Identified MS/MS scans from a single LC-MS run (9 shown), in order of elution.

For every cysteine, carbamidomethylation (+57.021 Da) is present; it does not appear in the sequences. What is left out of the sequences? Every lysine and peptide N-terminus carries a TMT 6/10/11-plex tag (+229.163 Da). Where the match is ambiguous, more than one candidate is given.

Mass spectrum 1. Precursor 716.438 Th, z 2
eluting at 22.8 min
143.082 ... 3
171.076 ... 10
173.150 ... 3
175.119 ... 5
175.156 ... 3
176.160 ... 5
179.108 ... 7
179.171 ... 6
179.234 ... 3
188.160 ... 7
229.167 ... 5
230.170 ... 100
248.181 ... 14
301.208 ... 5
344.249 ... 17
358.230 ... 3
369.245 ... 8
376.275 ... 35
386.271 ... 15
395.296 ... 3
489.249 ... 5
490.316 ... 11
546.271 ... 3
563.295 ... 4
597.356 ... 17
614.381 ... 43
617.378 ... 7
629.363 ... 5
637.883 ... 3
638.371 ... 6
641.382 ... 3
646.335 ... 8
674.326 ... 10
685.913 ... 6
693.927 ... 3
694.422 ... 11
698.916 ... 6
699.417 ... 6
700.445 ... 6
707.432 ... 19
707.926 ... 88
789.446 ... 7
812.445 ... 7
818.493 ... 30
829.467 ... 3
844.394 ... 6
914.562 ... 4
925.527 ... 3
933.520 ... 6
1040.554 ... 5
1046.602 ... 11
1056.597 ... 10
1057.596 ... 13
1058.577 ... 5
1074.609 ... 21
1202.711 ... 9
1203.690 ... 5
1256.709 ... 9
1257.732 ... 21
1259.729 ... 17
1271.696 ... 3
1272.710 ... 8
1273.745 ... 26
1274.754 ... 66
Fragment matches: 376.275: y(1) +K; 490.316: y(2) +N; 818.493: y(5) +TNL; 933.520: y(6) +D; 1046.602: y(7) +I; 386.271: b(1) +R; 614.381: b(3) +ID; 829.467: b(5) +TN; 1056.597: b(7) +LN; 597.356: b(3)-NH3; 812.445: b(5)-NH3; 925.527: b(6)-NH3; 707.432: precursor-H2O²⁺; 707.926: precursor-NH3²⁺; 230.170: tag ion; 1057.596: b(7) isotope
Hits:
- RIDTNLNK	0.99
Modifications: only the fixed ones; Calculated monoisotopic mass: 1430.8611 Da

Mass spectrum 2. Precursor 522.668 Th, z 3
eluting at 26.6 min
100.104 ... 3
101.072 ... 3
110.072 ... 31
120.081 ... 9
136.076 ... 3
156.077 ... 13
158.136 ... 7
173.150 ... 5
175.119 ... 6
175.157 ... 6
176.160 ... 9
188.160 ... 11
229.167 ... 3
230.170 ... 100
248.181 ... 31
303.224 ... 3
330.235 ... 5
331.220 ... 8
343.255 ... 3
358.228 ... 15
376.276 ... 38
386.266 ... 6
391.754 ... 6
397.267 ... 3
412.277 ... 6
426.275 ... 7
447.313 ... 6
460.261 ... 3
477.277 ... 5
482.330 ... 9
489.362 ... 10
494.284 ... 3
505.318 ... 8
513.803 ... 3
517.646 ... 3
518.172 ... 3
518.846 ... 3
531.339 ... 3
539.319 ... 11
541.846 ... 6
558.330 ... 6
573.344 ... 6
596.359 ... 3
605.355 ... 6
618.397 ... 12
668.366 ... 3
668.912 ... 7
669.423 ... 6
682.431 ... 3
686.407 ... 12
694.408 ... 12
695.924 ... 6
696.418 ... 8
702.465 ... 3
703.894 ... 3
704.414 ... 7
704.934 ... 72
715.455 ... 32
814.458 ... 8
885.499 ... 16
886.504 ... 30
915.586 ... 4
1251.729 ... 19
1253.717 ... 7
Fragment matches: 376.276: y(1) +K; 489.362: y(2) +I; 618.397: y(3) +E; 715.455: y(4) +P; 358.228: y(4)²⁺; 331.220: b(1) +T; 494.284: b(2) +Y; 426.275: b(3)²⁺ +K; 539.319: b(5)²⁺ +PE; 303.224: a(1); 136.076: immonium Y; 230.170: tag ion
Hits:
- TYKPEIK	0.99
Modifications: only the fixed ones; Calculated monoisotopic mass: 1564.9797 Da

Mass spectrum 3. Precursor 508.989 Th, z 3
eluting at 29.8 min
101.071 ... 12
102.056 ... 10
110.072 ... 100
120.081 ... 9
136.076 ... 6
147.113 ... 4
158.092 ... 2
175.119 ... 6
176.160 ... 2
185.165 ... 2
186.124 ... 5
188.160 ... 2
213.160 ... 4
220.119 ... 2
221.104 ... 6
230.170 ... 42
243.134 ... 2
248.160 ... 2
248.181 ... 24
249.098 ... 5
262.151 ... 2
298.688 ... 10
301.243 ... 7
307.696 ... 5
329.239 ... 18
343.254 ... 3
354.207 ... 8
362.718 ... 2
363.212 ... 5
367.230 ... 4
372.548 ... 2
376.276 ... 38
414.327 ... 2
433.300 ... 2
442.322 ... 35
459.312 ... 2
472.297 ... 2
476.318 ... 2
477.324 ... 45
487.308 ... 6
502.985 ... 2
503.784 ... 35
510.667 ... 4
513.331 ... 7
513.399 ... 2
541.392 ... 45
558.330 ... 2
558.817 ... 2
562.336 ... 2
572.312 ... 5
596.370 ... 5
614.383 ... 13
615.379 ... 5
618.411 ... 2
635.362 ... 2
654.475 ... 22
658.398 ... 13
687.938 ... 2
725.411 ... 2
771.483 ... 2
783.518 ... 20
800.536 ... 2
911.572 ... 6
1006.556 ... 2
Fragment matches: 376.276: y(1) +K; 477.324: y(2) +T; 614.383: y(3) +H; 307.696: y(3)²⁺; 329.239: b(1) +V; 442.322: b(2) +L; 541.392: b(3) +V; 654.475: b(4) +L; 783.518: b(5) +E; 911.572: b(6) +Q; 459.312: y(2)-H2O; 596.370: y(3)-H2O; 298.688: y(3)-H2O²⁺; 725.411: y(4)-NH3; 362.718: y(4)-H2O²⁺; 363.212: y(4)-NH3²⁺; 301.243: a(1); 414.327: a(2); 513.399: a(3); 502.985: precursor-H2O³⁺; 185.165: internal LV-CO; 213.160: internal LV; 243.134: internal LE; 101.071: immonium Q; 102.056: immonium E; 110.072: immonium H; 230.170: tag ion
Hits:
- VLVLEQHTK	0.99
Modifications: only the fixed ones; Calculated monoisotopic mass: 1523.9441 Da

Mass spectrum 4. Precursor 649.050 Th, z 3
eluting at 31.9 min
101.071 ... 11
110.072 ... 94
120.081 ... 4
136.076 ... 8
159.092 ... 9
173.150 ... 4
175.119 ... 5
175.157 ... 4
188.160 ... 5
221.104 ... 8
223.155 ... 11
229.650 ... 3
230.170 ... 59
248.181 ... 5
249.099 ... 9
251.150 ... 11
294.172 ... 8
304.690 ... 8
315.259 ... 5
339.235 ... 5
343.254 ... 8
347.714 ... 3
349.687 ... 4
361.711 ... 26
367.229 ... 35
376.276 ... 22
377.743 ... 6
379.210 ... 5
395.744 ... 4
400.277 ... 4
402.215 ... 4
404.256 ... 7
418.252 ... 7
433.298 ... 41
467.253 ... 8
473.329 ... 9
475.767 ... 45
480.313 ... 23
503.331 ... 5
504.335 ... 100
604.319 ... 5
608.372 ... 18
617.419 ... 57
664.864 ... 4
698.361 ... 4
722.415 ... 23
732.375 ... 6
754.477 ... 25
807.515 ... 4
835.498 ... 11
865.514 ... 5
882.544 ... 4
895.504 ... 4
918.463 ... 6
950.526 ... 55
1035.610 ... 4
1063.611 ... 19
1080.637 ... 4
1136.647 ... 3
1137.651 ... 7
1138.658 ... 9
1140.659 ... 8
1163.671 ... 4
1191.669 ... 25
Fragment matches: 376.276: y(1) +K; 433.298: y(2) +G; 504.335: y(3) +A; 617.419: y(4) +L; 754.477: y(5) +H; 377.743: y(5)²⁺; 882.544: y(6) +Q; 367.229: b(1) +H; 480.313: b(2) +I; 608.372: b(3) +Q; 304.690: b(3)²⁺; 722.415: b(4) +N; 361.711: b(4)²⁺; 835.498: b(5) +I; 418.252: b(5)²⁺; 950.526: b(6) +D; 475.767: b(6)²⁺; 1063.611: b(7) +I; 1191.669: b(8) +Q; 664.864: b(9)²⁺ +H; 865.514: y(6)-NH3; 467.253: b(6)-NH3²⁺; 339.235: a(1); 1035.610: a(7); 1163.671: a(8); 223.155: internal HL-CO; 251.150: internal HL; 379.210: internal IQH; 101.071: immonium Q; 110.072: immonium H; 230.170: tag ion
Hits:
- HIQNIDIQHLAGK	0.99
Modifications: only the fixed ones; Calculated monoisotopic mass: 1944.1311 Da

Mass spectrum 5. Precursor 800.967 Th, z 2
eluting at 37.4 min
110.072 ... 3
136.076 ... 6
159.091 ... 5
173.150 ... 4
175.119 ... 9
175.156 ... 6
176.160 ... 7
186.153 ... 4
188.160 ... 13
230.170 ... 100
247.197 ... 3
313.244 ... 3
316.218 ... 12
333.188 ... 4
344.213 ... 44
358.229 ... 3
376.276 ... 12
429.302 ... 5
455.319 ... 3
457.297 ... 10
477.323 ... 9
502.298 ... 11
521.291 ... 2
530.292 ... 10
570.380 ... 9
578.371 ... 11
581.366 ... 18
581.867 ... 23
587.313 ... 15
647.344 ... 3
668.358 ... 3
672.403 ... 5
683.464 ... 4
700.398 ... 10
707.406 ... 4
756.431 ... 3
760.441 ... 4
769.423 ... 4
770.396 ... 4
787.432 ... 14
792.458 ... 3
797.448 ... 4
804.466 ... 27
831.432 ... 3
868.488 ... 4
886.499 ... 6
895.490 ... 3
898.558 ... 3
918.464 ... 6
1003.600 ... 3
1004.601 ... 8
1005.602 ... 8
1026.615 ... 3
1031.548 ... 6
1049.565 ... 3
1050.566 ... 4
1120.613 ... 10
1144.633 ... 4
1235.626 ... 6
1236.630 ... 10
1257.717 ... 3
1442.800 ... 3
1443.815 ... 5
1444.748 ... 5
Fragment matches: 175.119: y(1) +R; 333.188: y(3) +AS; 831.432: y(8); 918.464: y(9) +S; 1031.548: y(10) +L; 1144.633: y(11) +L; 1257.717: y(12) +L; 344.213: b(1) +N; 457.297: b(2) +L; 570.380: b(3) +L; 683.464: b(4) +L; 898.558: b(7) +SGA; 1026.615: b(8) +Q; 316.218: a(1); 429.302: a(2); 792.458: precursor-NH3²⁺; 230.170: tag ion
Hits:
- NLLLSGAQLEASR	0.99
Modifications: only the fixed ones; Calculated monoisotopic mass: 1599.9147 Da

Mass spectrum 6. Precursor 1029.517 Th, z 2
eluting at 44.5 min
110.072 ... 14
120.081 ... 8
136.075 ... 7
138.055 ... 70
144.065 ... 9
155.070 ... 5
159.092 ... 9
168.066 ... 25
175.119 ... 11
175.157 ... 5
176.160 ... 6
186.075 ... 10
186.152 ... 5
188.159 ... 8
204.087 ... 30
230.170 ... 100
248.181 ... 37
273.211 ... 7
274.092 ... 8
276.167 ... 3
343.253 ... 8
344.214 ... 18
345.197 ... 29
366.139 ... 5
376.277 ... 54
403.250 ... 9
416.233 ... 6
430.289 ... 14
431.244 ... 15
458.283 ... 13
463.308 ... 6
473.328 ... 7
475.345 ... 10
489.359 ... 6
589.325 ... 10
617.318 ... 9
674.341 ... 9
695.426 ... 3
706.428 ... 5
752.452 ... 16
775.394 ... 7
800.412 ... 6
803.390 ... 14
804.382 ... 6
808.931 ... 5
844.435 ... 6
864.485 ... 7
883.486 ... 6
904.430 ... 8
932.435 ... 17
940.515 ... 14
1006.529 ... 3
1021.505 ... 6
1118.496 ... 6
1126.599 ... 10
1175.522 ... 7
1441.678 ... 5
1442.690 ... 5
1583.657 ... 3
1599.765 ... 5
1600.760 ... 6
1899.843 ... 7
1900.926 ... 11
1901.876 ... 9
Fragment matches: 376.277: y(1) +K; 475.345: y(2) +V; 695.426: y(4) +GY; 752.452: y(5) +G; 883.486: y(6) +M; 940.515: y(7) +G; 1126.599: y(8) +W; 1441.678: y(11) +GEE; 344.214: b(1) +N; 431.244: b(2) +S; 617.318: b(3) +W; 674.341: b(4) +G; 803.390: b(5) +E; 932.435: b(6) +E; 1118.496: b(7) +W; 1175.522: b(8) +G; 1583.657: b(12); 403.250: a(2); 589.325: a(3); 775.394: a(5); 904.430: a(6); 136.075: immonium Y; 159.092: immonium W; 230.170: tag ion; 1442.690: y(11) isotope
Hits:
- NSWGEEWGMGGYVK	0.99
Modifications: only the fixed ones; Calculated monoisotopic mass: 2057.0082 Da

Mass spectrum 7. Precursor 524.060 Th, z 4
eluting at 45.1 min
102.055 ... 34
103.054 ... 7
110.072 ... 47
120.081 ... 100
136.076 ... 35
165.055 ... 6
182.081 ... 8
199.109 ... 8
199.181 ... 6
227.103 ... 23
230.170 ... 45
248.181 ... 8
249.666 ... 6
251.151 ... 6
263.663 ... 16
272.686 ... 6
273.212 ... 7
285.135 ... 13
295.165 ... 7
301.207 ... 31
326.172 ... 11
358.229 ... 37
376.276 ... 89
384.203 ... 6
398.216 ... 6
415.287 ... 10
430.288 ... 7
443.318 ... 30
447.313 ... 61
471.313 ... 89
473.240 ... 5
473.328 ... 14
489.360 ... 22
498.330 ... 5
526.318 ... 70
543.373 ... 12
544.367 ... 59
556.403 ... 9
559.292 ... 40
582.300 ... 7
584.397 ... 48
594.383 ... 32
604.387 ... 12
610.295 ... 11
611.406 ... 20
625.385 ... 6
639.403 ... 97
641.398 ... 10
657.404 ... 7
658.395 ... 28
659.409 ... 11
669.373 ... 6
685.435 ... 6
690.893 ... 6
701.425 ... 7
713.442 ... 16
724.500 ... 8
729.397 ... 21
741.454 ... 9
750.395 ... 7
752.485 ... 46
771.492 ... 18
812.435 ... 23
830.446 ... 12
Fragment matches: 376.276: y(1) +K; 447.313: y(2) +A; 544.367: y(3) +P; 272.686: y(3)²⁺; 771.492: y(5) +LN; 690.893: y(10)²⁺; 301.207: b(1) +A; 358.229: b(2) +G; 471.313: b(3) +L; 584.397: b(4) +L; 713.442: b(5) +E; 430.288: y(2)-NH3; 273.212: a(1); 443.318: a(3); 556.403: a(4); 199.109: internal EP-CO; 227.103: internal EP; 251.151: internal HL; 285.135: internal FH; 326.172: internal PEV; 384.203: internal VFH; 398.216: internal FHL; 473.240: internal PEVF; 610.295: internal PEVFH; 102.055: immonium E; 110.072: immonium H; 120.081: immonium F; 230.170: tag ion
Hits:
- AGLLEPEVFHLNPAK	0.99
Modifications: only the fixed ones; Calculated monoisotopic mass: 2092.2087 Da

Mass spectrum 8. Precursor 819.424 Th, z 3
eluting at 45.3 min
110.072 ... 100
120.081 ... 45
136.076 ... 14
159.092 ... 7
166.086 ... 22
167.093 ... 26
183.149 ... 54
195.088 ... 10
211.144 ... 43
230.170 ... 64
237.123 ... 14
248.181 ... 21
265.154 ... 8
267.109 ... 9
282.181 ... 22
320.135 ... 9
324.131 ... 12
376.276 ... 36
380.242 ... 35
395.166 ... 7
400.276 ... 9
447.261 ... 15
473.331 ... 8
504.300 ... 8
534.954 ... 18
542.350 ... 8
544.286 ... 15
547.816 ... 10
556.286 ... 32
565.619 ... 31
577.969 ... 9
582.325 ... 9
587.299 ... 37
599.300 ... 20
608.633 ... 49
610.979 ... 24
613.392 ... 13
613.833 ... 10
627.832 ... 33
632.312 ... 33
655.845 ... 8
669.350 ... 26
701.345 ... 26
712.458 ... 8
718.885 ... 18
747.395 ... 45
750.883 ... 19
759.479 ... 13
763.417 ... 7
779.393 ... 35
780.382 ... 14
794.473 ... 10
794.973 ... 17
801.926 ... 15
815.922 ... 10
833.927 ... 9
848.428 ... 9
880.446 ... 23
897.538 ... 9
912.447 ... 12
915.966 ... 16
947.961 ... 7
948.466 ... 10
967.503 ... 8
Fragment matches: 376.276: y(1) +K; 763.417: y(5); 967.503: y(7) +GF; 780.382: y(12)²⁺; 542.350: b(3) +NVV; 613.392: b(4) +A; 712.458: b(5) +V; 897.538: b(8) +GAG; 120.081: immonium F; 230.170: tag ion
Hits:
- NVVAVGAGFCDGLGFGDNTK	0.90
Modifications: only the fixed ones; Calculated monoisotopic mass: 2455.2571 Da

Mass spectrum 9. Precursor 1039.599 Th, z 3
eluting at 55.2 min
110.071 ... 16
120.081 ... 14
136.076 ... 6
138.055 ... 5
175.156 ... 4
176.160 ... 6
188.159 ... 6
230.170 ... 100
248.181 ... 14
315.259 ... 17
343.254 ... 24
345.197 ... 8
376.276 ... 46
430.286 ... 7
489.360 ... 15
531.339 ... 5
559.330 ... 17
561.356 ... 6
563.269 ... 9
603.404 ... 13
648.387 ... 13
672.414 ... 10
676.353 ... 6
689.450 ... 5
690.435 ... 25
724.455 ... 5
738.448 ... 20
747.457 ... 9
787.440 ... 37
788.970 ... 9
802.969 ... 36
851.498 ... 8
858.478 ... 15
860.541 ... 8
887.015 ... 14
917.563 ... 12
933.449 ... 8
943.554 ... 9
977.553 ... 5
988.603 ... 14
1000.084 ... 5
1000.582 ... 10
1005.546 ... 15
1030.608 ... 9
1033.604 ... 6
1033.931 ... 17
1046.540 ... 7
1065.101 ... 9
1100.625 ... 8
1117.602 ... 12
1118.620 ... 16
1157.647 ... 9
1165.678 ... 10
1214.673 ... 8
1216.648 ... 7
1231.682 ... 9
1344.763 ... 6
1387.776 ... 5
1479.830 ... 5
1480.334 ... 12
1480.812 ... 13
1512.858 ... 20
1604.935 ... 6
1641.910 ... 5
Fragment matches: 376.276: y(1) +K; 489.360: y(2) +L; 603.404: y(3) +N; 690.435: y(4) +S; 917.563: y(6) +NL; 988.603: y(7) +A; 1231.682: y(9) +NE; 1344.763: y(10) +L; 1512.858: y(12) +PA; 1641.910: y(13) +E; 1000.084: y(14)²⁺ +K; 1165.678: y(17)²⁺ +AFL; 1387.776: y(21)²⁺; 343.254: b(1) +I; 430.286: b(2) +S; 559.330: b(3) +E; 672.414: b(4) +L; 787.440: b(5) +D; 858.478: b(6) +A; 1005.546: b(7) +F; 1118.620: b(8) +L; 738.448: b(9)²⁺ +K; 1604.935: b(10) +E; 802.969: b(10)²⁺; 851.498: b(11)²⁺ +P; 887.015: b(12)²⁺ +A; 943.554: b(13)²⁺ +L; 1000.582: b(14)²⁺ +N; 1065.101: b(15)²⁺ +E; 1100.625: b(16)²⁺ +A; 1157.647: b(17)²⁺ +N; 315.259: a(1); 531.339: a(3); 977.553: a(7); 1033.604: precursor-H2O³⁺; 1033.931: precursor-NH3³⁺; 689.450: internal AFLK; 747.457: internal FLKE; 120.081: immonium F; 230.170: tag ion
Hits:
- ISELDAFLKEPALNEANLSNLK	0.99
Modifications: only the fixed ones; Calculated monoisotopic mass: 3115.7738 Da

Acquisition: The specimen is from Homo sapiens. Quantitative proteomics comparing synovial tissue from rheumatoid arthritis and osteoarthritis patients undergoing joint replacement. Patient samples were pooled into three groups per disease, TMT-labelled, combined into one multiplex and fractionated by high pH reversed phase; each run is one fraction of the mixed sample. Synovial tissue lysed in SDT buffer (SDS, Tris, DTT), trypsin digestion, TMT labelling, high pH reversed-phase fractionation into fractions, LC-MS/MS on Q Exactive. Experimental condition: run type: fraction series; material: synovial tissue; mixed groups: rheumatoid arthritis pools and osteoarthritis pools; extract: high pH reversed-phase peptide fraction. Protein digestion was performed with trypsin. The instrument was Q Exactive, and the fragmentation method was HCD.